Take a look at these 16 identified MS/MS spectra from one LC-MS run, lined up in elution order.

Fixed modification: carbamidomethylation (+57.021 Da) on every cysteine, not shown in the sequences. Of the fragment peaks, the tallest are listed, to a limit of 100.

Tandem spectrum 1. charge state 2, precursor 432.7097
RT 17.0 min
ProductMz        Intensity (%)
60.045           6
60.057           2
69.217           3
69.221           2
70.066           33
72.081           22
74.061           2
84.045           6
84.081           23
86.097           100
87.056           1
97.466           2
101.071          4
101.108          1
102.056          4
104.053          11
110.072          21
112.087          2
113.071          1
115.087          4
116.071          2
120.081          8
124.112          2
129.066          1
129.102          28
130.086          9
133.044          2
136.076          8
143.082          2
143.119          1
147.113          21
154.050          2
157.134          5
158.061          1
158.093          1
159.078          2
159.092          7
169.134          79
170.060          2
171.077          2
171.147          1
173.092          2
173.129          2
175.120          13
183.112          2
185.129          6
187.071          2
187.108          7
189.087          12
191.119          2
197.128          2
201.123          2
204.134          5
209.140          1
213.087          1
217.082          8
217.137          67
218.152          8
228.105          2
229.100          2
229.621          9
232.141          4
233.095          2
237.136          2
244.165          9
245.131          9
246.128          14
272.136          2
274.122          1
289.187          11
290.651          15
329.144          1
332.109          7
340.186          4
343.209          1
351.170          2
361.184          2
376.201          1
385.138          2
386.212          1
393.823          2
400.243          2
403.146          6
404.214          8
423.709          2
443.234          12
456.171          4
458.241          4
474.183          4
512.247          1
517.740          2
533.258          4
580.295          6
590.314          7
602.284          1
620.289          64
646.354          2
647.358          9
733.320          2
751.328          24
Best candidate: LMSEDAAK [high, 99%]
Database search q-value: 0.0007
Assignments:
y1 +K	147.113
y2 +A	218.152
y3 +A	289.187
y4 +D	404.214
y5 +E	533.258
y6 +S	620.289
y7 +M	751.328
b2 +LM	245.131
y1-H2O	129.102
y1-NH3	130.086
y2-NH3	201.123
y6-H2O	602.284
y7-H2O	733.320
a2	217.137
parent-H2O++	423.709
AA-CO internal	115.087
AA internal	143.082
DA-CO internal	159.078
DA internal	187.071
SE-CO internal	189.087
SE internal	217.082
SED internal	332.109
SEDA internal	403.146
immonium S	60.045
immonium E-H2O	84.045
immonium K-NH3	84.081
immonium L/I	86.097
immonium K	101.108
immonium E	102.056
immonium M	104.053

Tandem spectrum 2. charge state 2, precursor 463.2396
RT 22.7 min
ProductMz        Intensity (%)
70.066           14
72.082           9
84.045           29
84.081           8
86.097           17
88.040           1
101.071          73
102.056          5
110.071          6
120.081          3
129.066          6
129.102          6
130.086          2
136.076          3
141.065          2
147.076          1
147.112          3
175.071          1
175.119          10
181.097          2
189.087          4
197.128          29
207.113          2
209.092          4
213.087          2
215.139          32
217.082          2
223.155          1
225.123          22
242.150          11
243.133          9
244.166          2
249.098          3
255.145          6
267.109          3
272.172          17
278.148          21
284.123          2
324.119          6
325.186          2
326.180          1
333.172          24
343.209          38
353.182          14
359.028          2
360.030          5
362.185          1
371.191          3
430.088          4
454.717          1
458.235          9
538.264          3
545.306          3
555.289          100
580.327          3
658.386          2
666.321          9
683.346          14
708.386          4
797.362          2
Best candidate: ELQPDAPR [high, 99%]
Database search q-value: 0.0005
Assignments:
y1 +R	175.119
y2 +P	272.172
y3 +A	343.209
y4 +D	458.235
y5 +P	555.289
y5++	278.148
y6 +Q	683.346
b2 +EL	243.133
b3 +Q	371.191
y2-NH3	255.145
y3-NH3	326.180
y5-NH3	538.264
y6-NH3	666.321
y6-H2O++	333.172
b2-H2O	225.123
b3-H2O	353.182
a1	102.056
a2	215.139
PD internal	213.087
LQ internal	242.150
PDA internal	284.123
immonium P	70.066
immonium E-H2O	84.045
immonium L/I	86.097
immonium D	88.040
immonium Q	101.071

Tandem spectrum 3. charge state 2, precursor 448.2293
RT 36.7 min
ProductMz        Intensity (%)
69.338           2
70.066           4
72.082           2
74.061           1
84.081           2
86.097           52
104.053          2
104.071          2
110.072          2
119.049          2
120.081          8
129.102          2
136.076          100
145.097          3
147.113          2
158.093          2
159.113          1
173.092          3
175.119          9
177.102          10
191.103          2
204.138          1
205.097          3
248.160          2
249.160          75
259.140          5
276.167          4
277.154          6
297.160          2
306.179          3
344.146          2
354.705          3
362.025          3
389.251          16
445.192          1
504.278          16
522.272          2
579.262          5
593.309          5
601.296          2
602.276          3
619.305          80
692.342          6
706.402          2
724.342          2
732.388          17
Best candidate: YIDDLTR [high, 99%]
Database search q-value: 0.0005
Assignments:
y1 +R	175.119
y2 +T	276.167
y3 +L	389.251
y4 +D	504.278
y5 +D	619.305
y6 +I	732.388
b2 +YI	277.154
y1-NH3	158.093
y5-H2O	601.296
b5-H2O	602.276
a2	249.160
IDD internal	344.146
DDLT internal	445.192
immonium T	74.061
immonium L/I	86.097
immonium Y	136.076

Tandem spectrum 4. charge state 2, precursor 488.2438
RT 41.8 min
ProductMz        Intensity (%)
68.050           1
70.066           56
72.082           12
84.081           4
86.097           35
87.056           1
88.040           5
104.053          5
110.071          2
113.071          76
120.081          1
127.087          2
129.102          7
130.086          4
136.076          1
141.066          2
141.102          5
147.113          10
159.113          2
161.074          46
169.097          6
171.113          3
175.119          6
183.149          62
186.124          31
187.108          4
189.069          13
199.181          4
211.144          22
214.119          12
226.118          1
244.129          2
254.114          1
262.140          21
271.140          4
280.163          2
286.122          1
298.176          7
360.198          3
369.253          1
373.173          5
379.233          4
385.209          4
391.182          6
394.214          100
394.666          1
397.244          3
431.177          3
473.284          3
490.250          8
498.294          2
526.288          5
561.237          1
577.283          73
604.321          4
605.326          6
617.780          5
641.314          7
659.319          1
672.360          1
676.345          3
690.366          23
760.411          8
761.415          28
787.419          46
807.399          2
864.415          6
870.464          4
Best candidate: GMPISVEDK [high, 99%]
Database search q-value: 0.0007
Assignments:
y1 +K	147.113
y2 +D	262.140
y3 +E	391.182
y4 +V	490.250
y5 +S	577.283
y6 +I	690.366
y7 +P	787.419
y7++	394.214
b2 +GM	189.069
b3 +P	286.122
y1-H2O	129.102
y1-NH3	130.086
y2-H2O	244.129
y3-H2O	373.173
y6-H2O	672.360
y7-H2O++	385.209
a2	161.074
SV-CO internal	159.113
SV-H2O internal	169.097
PI-CO internal	183.149
SV internal	187.108
PI internal	211.144
PIS-H2O internal	280.163
PIS internal	298.176
PISV internal	397.244
SVED internal	431.177
PISVE internal	526.288
PISVED internal	641.314
immonium P	70.066
immonium V	72.082
immonium K-NH3	84.081
immonium L/I	86.097
immonium D	88.040
immonium M	104.053

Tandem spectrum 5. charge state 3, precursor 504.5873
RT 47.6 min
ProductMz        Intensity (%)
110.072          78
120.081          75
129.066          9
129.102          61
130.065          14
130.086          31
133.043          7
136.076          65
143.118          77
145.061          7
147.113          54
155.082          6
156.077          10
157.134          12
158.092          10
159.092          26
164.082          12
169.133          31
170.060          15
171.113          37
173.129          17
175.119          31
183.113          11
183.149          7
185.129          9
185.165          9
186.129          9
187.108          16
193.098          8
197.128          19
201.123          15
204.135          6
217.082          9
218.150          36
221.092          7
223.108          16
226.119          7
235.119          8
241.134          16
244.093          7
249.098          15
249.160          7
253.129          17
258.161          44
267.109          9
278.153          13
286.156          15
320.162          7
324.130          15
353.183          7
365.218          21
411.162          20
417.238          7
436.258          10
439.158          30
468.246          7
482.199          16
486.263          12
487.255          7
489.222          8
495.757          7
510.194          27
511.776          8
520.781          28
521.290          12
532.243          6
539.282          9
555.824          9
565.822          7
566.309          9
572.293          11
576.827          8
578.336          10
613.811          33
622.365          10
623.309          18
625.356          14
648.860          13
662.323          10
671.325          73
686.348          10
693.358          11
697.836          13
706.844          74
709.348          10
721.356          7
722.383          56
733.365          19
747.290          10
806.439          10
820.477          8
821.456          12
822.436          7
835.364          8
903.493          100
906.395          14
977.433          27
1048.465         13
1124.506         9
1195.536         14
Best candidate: VADGEHPIDAAAFAK [high, 99%]
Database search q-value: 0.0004; From protein: Chaperone protein HtpG (htpG, A0A3G8M6X8)
Assignments:
y1 +K	147.113
y2 +A	218.150
y3 +F	365.218
y3++	183.113
y4 +A	436.258
y7 +DAA	693.358
y8 +I	806.439
y9 +P	903.493
y10++ +H	520.781
y12++ +GE	613.811
y13++ +D	671.325
y14++ +A	706.844
b2 +VA	171.113
y1-H2O	129.102
y1-NH3	130.086
y2-NH3	201.123
y10-H2O++	511.776
y13-H2O++	662.323
y14-H2O++	697.836
a2	143.118
HP internal	235.119
ADG internal	244.093
EH-H2O internal	249.098
EH internal	267.109
GEH internal	324.130
DGEH internal	439.158
PIDAA internal	468.246
PIDAAA internal	539.282
immonium H	110.072
immonium F	120.081

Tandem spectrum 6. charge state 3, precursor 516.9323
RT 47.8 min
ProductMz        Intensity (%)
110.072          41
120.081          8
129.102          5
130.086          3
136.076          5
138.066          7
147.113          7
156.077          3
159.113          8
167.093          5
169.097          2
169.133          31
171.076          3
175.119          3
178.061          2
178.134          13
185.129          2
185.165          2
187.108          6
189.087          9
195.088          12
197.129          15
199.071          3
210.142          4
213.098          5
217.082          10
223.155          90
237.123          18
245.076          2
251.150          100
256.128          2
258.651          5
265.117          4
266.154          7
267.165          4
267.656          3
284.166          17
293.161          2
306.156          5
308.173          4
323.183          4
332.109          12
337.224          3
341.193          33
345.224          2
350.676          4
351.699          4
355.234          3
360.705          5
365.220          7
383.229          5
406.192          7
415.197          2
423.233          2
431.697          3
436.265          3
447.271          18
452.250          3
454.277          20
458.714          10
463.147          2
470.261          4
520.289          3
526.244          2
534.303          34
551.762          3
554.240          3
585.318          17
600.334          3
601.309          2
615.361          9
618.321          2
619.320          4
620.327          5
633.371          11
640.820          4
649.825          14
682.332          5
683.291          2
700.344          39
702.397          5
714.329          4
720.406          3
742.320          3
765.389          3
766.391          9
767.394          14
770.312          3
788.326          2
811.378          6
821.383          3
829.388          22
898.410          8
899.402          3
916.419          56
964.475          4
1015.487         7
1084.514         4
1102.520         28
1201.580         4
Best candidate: HIP(+15.99)VAVSEDMIGHK [high, 99%]
From protein: Small ribosomal subunit protein uS19 (rpsS, A0A3G8M6Y3)
Assignments:
y1 +K	147.113
y3 +GH	341.193
y4 +I	454.277
y5 +M	585.318
y5++	293.161
y6 +D	700.344
y6++	350.676
y7 +E	829.388
y7++	415.197
y8 +S	916.419
y8++	458.714
y9 +V	1015.487
y12++ +P(+15.99)VA	649.825
b2 +HI	251.150
b5 +P(+15.99)VA	534.303
b5++	267.656
b6 +V	633.371
b7 +S	720.406
b7++	360.705
b9 +ED	964.475
y1-H2O	129.102
y1-NH3	130.086
y3-H2O	323.183
y4-H2O	436.265
y6-H2O	682.332
y7-H2O	811.378
y7-H2O++	406.192
y8-H2O	898.410
y12-H2O++	640.820
b5-H2O++	258.651
b6-H2O	615.361
b7-H2O	702.397
b7-H2O++	351.699
a2	223.155
VS-CO internal	159.113
GH-CO internal	167.093
VS-H2O internal	169.097
VS internal	187.108
SE-CO internal	189.087
GH internal	195.088
SE-H2O internal	199.071
SE internal	217.082
ED internal	245.076
IGH internal	308.173
SED internal	332.109
P(+15.99)VAV internal	383.229
SEDM internal	463.147
P(+15.99)VAVS internal	470.261
immonium H	110.072

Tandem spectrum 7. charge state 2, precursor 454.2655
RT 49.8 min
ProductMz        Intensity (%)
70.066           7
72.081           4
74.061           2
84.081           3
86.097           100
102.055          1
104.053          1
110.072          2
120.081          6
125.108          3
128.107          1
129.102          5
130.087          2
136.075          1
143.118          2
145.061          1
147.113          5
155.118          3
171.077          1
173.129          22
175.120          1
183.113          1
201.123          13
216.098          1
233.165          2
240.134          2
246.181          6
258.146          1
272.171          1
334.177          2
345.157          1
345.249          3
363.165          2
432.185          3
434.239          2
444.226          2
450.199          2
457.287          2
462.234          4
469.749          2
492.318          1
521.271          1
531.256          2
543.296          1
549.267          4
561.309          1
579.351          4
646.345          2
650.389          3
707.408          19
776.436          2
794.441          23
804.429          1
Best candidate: LSGASFVVK [high, 99%]
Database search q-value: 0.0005
Assignments:
y1 +K	147.113
y2 +V	246.181
y3 +V	345.249
y4 +F	492.318
y5 +S	579.351
y6 +A	650.389
y7 +G	707.408
y8 +S	794.441
b2 +LS	201.123
b3 +G	258.146
y1-H2O	129.102
y1-NH3	130.087
y8-H2O	776.436
b2-H2O	183.113
b3-H2O	240.134
a2	173.129
SG internal	145.061
SGA internal	216.098
SFV internal	334.177
GASF internal	363.165
immonium V	72.081
immonium K-NH3	84.081
immonium L/I	86.097
immonium F	120.081

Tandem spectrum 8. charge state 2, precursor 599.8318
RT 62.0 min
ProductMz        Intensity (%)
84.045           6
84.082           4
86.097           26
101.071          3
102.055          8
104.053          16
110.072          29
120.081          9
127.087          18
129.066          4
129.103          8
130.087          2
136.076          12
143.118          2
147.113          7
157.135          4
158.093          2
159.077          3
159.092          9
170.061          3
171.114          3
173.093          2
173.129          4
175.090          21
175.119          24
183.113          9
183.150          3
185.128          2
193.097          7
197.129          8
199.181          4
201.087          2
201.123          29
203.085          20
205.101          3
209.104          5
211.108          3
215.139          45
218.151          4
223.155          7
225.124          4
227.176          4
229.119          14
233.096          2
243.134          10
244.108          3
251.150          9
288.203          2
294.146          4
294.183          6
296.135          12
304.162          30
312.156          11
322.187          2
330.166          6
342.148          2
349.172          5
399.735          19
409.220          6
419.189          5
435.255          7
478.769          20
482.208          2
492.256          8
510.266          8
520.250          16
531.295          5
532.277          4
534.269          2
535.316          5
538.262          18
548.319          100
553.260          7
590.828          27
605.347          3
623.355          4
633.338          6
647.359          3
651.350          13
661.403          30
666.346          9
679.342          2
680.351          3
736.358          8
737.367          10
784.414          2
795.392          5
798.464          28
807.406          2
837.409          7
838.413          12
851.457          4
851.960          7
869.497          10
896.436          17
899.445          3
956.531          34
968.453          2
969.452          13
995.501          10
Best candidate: EISAHIPYLR [high, 99%]
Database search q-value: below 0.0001
Assignments:
y1 +R	175.119
y2 +L	288.203
y4 +PY	548.319
y5 +I	661.403
y6 +H	798.464
y6++	399.735
y7 +A	869.497
y7++	435.255
y8 +S	956.531
y8++	478.769
y9++ +I	535.316
b2 +EI	243.134
b3 +S	330.166
b5 +AH	538.262
b6 +I	651.350
y1-NH3	158.093
y4-NH3	531.295
b2-H2O	225.124
b3-H2O	312.156
b5-H2O	520.250
b6-H2O	633.338
a1	102.055
a2	215.139
a5	510.266
a6	623.355
parent-H2O++	590.828
SA internal	159.077
IS-CO internal	173.129
IS-H2O internal	183.113
IS internal	201.123
AH internal	209.104
HI-CO internal	223.155
HI internal	251.150
SAH internal	296.135
AHI internal	322.187
ISAH internal	409.220
immonium E-H2O	84.045
immonium L/I	86.097
immonium H	110.072
immonium Y	136.076

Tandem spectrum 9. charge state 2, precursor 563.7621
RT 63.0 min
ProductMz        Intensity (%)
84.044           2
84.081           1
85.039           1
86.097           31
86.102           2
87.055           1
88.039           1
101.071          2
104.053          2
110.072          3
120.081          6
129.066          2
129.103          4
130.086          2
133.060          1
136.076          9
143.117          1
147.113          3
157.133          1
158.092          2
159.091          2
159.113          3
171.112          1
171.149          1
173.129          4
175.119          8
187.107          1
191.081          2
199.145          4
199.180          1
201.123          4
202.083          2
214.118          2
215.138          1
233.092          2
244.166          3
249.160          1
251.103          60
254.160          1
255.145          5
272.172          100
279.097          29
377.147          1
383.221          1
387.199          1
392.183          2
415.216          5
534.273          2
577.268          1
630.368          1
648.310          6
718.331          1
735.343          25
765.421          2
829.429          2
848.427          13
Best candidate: DYLSNFDPR [high, 99%]
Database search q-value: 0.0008
Assignments:
y1 +R	175.119
y2 +P	272.172
y3 +D	387.199
y4 +F	534.273
y5 +N	648.310
y6 +S	735.343
y7 +L	848.427
b2 +DY	279.097
b3 +L	392.183
y1-NH3	158.092
y2-H2O	254.160
y2-NH3	255.145
a1	88.039
a2	251.103
LS-CO internal	173.129
LS internal	201.123
SN internal	202.083
NFD internal	377.147
immonium L/I	86.097
immonium N	87.055
immonium F	120.081
immonium Y	136.076

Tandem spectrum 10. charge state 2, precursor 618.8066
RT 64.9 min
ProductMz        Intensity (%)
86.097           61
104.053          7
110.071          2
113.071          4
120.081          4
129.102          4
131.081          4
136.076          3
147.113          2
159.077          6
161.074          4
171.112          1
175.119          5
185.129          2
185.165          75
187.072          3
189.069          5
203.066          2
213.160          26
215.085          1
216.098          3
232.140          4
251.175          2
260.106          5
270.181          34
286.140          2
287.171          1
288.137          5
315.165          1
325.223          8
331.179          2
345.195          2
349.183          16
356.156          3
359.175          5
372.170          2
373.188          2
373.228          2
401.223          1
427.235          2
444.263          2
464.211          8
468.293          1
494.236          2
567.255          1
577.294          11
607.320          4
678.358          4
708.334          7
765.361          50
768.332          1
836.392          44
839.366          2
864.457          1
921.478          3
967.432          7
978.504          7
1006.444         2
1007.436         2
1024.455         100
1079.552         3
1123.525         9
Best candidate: IVGMAGMLDSSR [high, 99%]
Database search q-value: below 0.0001; From protein: Malate dehydrogenase (mdh, A0ABX6EFK9)
Assignments:
y1 +R	175.119
y3 +SS	349.183
y4 +D	464.211
y5 +L	577.294
y6 +M	708.334
y7 +G	765.361
y8 +A	836.392
y9 +M	967.432
y10 +G	1024.455
y11 +V	1123.525
b2 +IV	213.160
b3 +G	270.181
b4 +M	401.223
y10-H2O	1006.444
y10-NH3	1007.436
a2	185.165
a4	373.228
GM-CO internal	161.074
GM internal	189.069
DS internal	203.066
GMA internal	260.106
VGM internal	288.137
VGMA internal	359.175
AGML internal	373.188
immonium L/I	86.097
immonium M	104.053

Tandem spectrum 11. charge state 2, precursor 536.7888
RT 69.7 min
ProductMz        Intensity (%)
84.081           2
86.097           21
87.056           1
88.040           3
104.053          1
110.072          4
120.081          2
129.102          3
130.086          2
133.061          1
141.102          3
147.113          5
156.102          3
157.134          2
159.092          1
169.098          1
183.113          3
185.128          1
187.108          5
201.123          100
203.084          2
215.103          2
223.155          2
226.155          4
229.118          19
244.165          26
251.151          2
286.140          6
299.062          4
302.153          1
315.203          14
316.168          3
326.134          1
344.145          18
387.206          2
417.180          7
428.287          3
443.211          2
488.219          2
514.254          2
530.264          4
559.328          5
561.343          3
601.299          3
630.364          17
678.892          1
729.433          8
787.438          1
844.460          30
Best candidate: DIDVAMIAPK [high, 99%]
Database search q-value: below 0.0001; From protein: Ketol-acid reductoisomerase (NADP(+)) (ilvC, A0A3G8MA55)
Assignments:
y1 +K	147.113
y2 +P	244.165
y3 +A	315.203
y4 +I	428.287
y5 +M	559.328
y6 +A	630.364
y7 +V	729.433
y8 +D	844.460
b2 +DI	229.118
b3 +D	344.145
b4 +V	443.211
b5 +A	514.254
y1-H2O	129.102
y1-NH3	130.086
y2-H2O	226.155
b3-H2O	326.134
a1	88.040
a2	201.123
AP-CO internal	141.102
IA-CO internal	157.134
AP internal	169.098
IA internal	185.128
DV-CO internal	187.108
AM internal	203.084
DV internal	215.103
DVA internal	286.140
VAM internal	302.153
AMI internal	316.168
AMIA internal	387.206
DVAM internal	417.180
immonium K-NH3	84.081
immonium L/I	86.097
immonium M	104.053

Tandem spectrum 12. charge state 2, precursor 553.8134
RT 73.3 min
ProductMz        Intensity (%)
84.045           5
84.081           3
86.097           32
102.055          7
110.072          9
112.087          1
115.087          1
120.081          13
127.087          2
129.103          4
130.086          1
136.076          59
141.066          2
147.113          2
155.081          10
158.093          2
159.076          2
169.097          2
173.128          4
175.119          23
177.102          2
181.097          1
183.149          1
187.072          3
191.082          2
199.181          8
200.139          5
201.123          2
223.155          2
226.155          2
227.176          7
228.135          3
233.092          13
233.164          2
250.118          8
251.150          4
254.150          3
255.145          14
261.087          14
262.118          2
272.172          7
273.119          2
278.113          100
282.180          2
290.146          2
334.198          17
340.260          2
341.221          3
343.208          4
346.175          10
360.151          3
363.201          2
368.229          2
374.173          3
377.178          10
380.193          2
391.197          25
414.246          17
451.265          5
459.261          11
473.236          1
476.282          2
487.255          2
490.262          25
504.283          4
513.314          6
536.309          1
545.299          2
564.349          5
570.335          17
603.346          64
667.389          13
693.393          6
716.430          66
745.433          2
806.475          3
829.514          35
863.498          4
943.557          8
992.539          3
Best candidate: YNIIILSDR [high, 99%]
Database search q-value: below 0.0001
Assignments:
y1 +R	175.119
y2 +D	290.146
y3 +S	377.178
y4 +L	490.262
y5 +I	603.346
y6 +I	716.430
y7 +I	829.514
y8 +N	943.557
b2 +YN	278.113
b3 +I	391.197
b4 +I	504.283
y1-NH3	158.093
y2-NH3	273.119
y3-NH3	360.151
y4-NH3	473.236
b2-NH3	261.087
b3-NH3	374.173
b4-NH3	487.255
a2	250.118
a3	363.201
parent-NH3++	545.299
LS-CO internal	173.128
II-CO internal	199.181
NI-CO internal	200.139
LS internal	201.123
II internal	227.176
NI internal	228.135
III internal	340.260
NII internal	341.221
immonium L/I	86.097
immonium R-NH3	112.087
immonium Y	136.076

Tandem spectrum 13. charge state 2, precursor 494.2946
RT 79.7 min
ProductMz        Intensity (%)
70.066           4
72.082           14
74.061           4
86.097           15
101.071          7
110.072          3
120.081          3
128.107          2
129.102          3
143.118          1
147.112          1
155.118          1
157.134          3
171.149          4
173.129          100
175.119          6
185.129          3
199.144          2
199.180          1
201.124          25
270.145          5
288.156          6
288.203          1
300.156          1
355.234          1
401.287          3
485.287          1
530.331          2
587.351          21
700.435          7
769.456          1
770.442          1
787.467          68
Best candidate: TVSLGELLR [high, 99%]
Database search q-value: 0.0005; From protein: Peptide methionine sulfoxide reductase MsrA (msrA, A0ABX6EJ08)
Assignments:
y1 +R	175.119
y2 +L	288.203
y3 +L	401.287
y4 +E	530.331
y5 +G	587.351
y6 +L	700.435
y7 +S	787.467
b2 +TV	201.124
b3 +S	288.156
y7-H2O	769.456
y7-NH3	770.442
b3-H2O	270.145
a1	74.061
a2	173.129
parent-H2O++	485.287
LGE internal	300.156
immonium V	72.082
immonium L/I	86.097

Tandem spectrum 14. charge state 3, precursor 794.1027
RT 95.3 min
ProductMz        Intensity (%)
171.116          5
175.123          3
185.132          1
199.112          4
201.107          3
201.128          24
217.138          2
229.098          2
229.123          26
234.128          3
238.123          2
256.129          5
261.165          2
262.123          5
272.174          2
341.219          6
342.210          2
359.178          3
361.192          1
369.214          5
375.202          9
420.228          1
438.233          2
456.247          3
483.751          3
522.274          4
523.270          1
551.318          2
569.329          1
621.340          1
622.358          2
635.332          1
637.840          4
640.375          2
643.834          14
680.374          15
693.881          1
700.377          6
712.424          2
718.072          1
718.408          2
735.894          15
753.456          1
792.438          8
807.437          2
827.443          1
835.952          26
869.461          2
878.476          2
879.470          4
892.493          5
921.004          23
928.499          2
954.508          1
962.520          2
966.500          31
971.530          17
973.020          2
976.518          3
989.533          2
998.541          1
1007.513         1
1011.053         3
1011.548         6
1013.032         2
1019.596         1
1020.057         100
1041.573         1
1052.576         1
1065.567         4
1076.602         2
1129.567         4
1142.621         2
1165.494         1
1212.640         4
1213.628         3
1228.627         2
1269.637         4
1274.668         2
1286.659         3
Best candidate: DLIPTGLSIALPQGYEGQVRPR [high, 99%]
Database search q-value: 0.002; From protein: Deoxyuridine 5'-triphosphate nucleotidohydrolase (dut, A0ABX6ED53)
Assignments:
y2 +PR	272.174
y6	712.424
y11	1286.659
y11++	643.834
y12++ +L	700.377
y13++ +A	735.894
y14++ +I	792.438
y15++ +S	835.952
y16++ +L	892.493
y17++ +G	921.004
y18++ +T	971.530
y19++ +P	1020.057
y19+++	680.374
y20++ +I	1076.602
y20+++	718.072
y9-H2O++	522.274
y11-NH3	1269.637
y15-NH3++	827.443
y18-H2O++	962.520
y19-H2O++	1011.053
y19-NH3++	1011.548
PTG internal	256.129
IPTG internal	369.214
PTGLS internal	456.247
PTGLSI internal	569.329
y20+++ 13C	718.408

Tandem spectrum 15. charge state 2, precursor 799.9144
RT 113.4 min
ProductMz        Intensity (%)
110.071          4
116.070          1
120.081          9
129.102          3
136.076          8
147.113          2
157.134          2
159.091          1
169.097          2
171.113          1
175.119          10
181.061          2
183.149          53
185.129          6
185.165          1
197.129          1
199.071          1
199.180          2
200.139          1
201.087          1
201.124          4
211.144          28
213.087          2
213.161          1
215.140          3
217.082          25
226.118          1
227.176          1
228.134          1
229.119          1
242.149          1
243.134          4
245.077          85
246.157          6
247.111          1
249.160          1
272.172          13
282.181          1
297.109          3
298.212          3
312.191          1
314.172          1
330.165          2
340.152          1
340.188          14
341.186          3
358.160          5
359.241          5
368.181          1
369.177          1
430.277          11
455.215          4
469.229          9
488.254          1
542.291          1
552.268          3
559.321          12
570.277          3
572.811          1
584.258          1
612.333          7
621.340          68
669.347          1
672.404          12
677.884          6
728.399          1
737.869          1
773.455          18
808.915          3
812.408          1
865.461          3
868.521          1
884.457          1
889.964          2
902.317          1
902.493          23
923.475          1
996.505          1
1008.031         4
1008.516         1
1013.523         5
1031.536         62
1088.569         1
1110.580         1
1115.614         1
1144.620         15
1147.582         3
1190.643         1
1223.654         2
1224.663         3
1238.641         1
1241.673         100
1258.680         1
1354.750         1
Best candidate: DEIPIEETLEALAR [high, 99%]
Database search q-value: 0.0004; From protein: Aldo/keto reductase (F7D13_14180, A0ABX6EJX9)
Assignments:
y1 +R	175.119
y2 +A	246.157
y3 +L	359.241
y4 +A	430.277
y5 +E	559.321
y6 +L	672.404
y7 +T	773.455
y8 +E	902.493
y9 +E	1031.536
y10 +I	1144.620
y10++	572.811
y11 +P	1241.673
y11++	621.340
y12 +I	1354.750
y12++	677.884
b2 +DE	245.077
b3 +I	358.160
b4 +P	455.215
y5-NH3	542.291
y9-H2O	1013.523
y11-H2O	1223.654
y11-H2O++	612.333
b3-H2O	340.152
a2	217.082
a3	330.165
AL-CO internal	157.134
IP-CO internal	183.149
AL internal	185.129
TL-H2O internal	197.129
EA internal	201.087
IP internal	211.144
TL internal	215.140
EI internal	243.134
LEA internal	314.172
EIP internal	340.188
PIEE internal	469.229
PIEET internal	570.277

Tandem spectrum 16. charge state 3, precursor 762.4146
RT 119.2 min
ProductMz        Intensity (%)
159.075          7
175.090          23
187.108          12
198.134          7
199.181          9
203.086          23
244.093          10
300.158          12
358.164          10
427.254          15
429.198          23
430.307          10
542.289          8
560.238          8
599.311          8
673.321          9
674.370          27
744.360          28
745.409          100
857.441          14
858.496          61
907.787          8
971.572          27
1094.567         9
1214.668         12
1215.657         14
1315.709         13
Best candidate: AMLEDIAILTGGELIAEDLGIK [high, 99%]
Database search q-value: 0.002; From protein: Chaperonin GroEL (groL, A0ABX6EJM1)
Assignments:
y4	430.307
y6 +ED	674.370
y7 +A	745.409
y8 +I	858.496
y9 +L	971.572
y12 +GGE	1214.668
y13 +T	1315.709
b2 +AM	203.086
b5 +LED	560.238
b6 +I	673.321
b7 +A	744.360
b8 +I	857.441
y10-NH3++	542.289
y12-NH3++	599.311
a2	175.090
TG internal	159.075
GGE internal	244.093
DIA internal	300.158
ELIA internal	427.254
EDIA internal	429.198

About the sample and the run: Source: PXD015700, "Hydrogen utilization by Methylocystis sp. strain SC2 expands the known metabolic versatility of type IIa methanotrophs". Species sampled: Methylocystis hydrogenophila. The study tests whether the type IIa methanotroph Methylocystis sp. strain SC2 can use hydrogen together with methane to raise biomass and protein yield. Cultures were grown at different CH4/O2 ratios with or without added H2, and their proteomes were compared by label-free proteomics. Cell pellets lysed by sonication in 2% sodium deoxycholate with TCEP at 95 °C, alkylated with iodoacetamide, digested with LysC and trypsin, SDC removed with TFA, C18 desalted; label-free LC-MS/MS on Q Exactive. Experimental condition: strain: SC2; material: cells. Proteins were digested with trypsin. Recorded on Q Exactive.